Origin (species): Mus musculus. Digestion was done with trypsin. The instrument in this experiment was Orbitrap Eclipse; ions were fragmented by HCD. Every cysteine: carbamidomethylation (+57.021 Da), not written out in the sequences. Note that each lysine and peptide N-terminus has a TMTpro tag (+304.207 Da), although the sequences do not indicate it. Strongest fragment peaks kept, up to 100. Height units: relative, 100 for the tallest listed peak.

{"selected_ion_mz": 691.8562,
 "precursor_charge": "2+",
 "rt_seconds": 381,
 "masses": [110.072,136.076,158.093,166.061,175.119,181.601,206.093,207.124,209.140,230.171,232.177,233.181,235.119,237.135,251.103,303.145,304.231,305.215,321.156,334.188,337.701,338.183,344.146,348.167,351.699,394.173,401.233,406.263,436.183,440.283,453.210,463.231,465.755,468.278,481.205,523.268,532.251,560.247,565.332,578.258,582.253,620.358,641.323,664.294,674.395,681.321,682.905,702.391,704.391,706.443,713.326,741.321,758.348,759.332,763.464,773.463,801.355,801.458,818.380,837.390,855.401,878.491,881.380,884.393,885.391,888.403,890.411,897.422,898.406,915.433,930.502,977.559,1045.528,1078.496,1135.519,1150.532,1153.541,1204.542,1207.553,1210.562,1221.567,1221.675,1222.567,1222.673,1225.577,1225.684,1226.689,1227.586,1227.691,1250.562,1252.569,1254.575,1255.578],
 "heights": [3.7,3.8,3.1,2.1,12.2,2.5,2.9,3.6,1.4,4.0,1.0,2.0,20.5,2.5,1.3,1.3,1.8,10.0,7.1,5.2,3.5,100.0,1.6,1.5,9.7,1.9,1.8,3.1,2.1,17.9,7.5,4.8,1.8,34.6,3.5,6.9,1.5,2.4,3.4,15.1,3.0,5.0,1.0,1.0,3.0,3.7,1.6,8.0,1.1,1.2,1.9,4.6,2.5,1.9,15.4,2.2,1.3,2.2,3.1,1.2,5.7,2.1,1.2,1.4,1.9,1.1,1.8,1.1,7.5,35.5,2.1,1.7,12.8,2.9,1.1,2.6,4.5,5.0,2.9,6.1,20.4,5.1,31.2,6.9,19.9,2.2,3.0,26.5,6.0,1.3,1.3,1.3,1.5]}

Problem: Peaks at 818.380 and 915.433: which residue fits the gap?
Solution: Here the gap is 97.053, a match for proline (P) with its residue mass of 97.053.

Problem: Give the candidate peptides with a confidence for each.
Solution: YPHVEDYR
Est. probability: 0.99

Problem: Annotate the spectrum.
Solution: H immonium (110.072), Y immonium (136.076), y1-NH3 (158.093), y1 (175.119), PH-CO internal (207.124), HV-CO internal (209.140), PH internal (235.119), HV internal (237.135), tag ion (305.215), y2-NH3 (321.156), PHV internal (334.188), y2 (338.183), VED internal (344.146), b4++ (401.233), y3-NH3 (436.183), a1 (440.283), y3 (453.210), PHVE internal (463.231), b5++ (465.755), b1 (468.278), HVED internal (481.205), b6++ (523.268), b2 (565.332), PHVED internal (578.258), y4 (582.253), y5-NH3 (664.294), a3 (674.395), y5 (681.321), b3 (702.391), PHVEDY internal (741.321), a4 (773.463), y6-NH3 (801.355), b4 (801.458), y6 (818.380), y7-H2O (897.422), y7-NH3 (898.406), y7 (915.433), b5 (930.502), b6 (1045.528)

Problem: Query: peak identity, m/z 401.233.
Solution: At m/z 401.233 the ion is b4++, which denotes the first 4 residues (YPHV), charge 2+.